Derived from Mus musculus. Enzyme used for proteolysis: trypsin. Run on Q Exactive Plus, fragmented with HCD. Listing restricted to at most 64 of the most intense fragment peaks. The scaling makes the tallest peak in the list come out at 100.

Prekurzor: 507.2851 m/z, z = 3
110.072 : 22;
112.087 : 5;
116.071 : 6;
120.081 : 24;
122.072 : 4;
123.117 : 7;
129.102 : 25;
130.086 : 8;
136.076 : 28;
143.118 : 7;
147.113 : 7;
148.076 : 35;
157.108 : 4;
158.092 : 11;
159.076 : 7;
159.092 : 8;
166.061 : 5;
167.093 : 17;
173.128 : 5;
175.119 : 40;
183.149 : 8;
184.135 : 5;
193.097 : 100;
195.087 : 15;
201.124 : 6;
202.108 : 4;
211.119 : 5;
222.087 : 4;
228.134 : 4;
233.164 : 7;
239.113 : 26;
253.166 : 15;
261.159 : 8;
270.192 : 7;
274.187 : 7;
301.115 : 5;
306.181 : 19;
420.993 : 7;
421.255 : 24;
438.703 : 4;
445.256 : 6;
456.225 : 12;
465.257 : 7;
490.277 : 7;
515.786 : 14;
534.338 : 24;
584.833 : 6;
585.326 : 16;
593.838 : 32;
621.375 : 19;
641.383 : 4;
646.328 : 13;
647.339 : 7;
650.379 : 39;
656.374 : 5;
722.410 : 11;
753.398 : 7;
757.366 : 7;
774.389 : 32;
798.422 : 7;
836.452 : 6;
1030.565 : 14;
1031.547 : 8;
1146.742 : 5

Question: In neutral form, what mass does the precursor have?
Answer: 1518.833 Da, found by subtracting 1.00728 from the m/z and multiplying the difference by 3.

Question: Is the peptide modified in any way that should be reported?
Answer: Yep: carbamidomethylation on the N-terminus.

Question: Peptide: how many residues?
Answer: Residue count: 12.

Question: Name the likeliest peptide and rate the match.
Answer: [+57.0215]-YLRPPNTSLFVR
Confidence: highly likely, 90%
Alternatives: n/a

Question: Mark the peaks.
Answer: 112.09 (immonium R-NH3), 120.08 (immonium F), 136.08 (immonium Y), 157.11 (y1-H2O), 158.09 (y1-NH3), 173.13 (SL-CO internal), 175.12 (y1), 193.10 (a1), 201.12 (SL internal), 233.16 (LF-CO internal), 261.16 (LF internal), 270.19 (LR internal), 274.19 (y2), 306.18 (a2), 421.26 (y3), 465.26 (RPPN internal), 490.28 (b3), 515.79 (y9 2+), 534.34 (y4), 584.83 (y10-H2O 2+), 585.33 (y10-NH3 2+), 593.84 (y10 2+), 621.38 (y5), 650.38 (y11 2+), 722.41 (y6), 798.42 (b6), 836.45 (y7), 1030.57 (y9)

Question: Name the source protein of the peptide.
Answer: Serine/arginine-rich splicing factor 10 (Srsf10, Q9R0U0), residues 4 to 15; number of other genes with the same peptide: 1.

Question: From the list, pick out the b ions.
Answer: b3 and b6.

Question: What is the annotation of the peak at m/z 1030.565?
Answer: Peak m/z 1030.565 -> y9: the last 9 residues (PPNTSLFVR), charge 1+.